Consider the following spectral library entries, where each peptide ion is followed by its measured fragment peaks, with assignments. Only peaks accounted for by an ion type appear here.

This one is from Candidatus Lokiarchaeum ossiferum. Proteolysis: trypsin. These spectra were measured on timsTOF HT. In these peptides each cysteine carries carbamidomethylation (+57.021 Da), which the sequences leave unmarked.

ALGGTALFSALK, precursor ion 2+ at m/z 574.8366
329.181:26 internal-LGGT
382.206:56 b5-H2O
400.219:49 b5
400.254:22 y4-H2O
418.268:39 y4
419.229:31 internal-ALFS
453.244:60 b6-H2O
530.318:36 y11-H2O++
565.335:129 y5
678.425:100 y6
749.457:259 y7
818.434:59 b9
850.503:42 y8
907.524:93 y9
946.528:71 y10-H2O
964.544:999 y10
Conf.: 0.99

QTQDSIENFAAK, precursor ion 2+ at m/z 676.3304
244.091:78 internal-QD
289.187:98 y3
340.160:56 b3-H2O
341.146:62 b3-NH3
391.158:58 internal-ENF
456.174:108 b4-NH3
542.221:94 b5-H2O
543.207:97 b5-NH3
550.296:202 y5
667.322:945 prec-H2O++
667.809:71 prec-NH3++
667.824:999 prec-H2O++ iso1
679.336:530 y6
792.423:112 y7
802.356:61 b7
879.459:361 y8
994.487:348 y9
1122.541:162 y10
1223.591:84 y11
Conf.: 0.99

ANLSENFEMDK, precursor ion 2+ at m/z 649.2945
299.171:80 b3
369.173:45 b4-NH3
393.179:72 y3
522.219:133 y4
629.281:45 b6
640.783:72 prec-NH3++
641.280:72 prec-NH3++ iso1
669.287:125 y5
783.334:361 y6
912.373:602 y7
999.409:999 y8
1112.492:394 y9
Conf.: 0.99

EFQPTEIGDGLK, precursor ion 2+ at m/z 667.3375
259.105:38 b2-H2O
387.164:80 b3-H2O
405.179:38 b3
465.247:24 y9++
489.264:32 y5
520.273:155 y10-H2O++
529.283:41 y10++
585.313:24 y6-NH3
602.352:35 y6
613.282:35 internal-PTEIGD
714.311:32 b6-H2O
731.394:63 y7
832.432:45 y8
911.472:20 y9-H2O
929.495:999 y9
1040.538:39 y10-NH3
1057.541:22 y10
Conf.: 0.99

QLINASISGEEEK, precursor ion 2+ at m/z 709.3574
355.232:441 b3
452.250:358 b4-NH3
523.289:489 b5-NH3
591.251:346 y5
610.324:303 b6-NH3
678.299:542 y6
700.354:756 prec-H2O++
700.853:999 prec-NH3++
791.382:308 y7
878.409:683 y8
949.445:299 y9
1063.496:769 y10
1176.562:428 y11
Conf.: 0.99